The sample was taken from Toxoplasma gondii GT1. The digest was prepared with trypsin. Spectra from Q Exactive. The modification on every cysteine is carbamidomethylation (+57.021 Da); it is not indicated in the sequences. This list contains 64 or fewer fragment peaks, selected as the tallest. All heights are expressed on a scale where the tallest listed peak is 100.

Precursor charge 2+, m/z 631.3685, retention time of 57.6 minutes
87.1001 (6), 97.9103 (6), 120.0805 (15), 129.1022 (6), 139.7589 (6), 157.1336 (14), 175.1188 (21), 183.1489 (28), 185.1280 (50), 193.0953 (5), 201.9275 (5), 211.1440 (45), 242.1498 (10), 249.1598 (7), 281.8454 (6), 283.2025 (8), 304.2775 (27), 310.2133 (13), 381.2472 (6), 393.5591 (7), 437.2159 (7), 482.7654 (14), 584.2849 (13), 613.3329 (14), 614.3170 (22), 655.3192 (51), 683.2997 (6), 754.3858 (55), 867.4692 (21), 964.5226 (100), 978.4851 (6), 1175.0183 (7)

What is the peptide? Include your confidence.
#1 LALPLVAFFDR [confident, 99%]

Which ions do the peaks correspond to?
y1 = 175.1188; y3 = 437.2159; y4 = 584.2849; y5 = 655.3192; y6 = 754.3858; y7 = 867.4692; y8 = 964.5226; y8++ = 482.7654; b2 = 185.1280; a2 = 157.1336; internal LP-CO = 183.1489; internal LP = 211.1440; internal PLV = 310.2133; internal PLVA = 381.2472; imm(F) = 120.0805

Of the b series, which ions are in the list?
b2.

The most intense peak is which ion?
The ion observed at m/z 964.5226 is y8. It represents the last 8 residues (PLVAFFDR), charge 1+.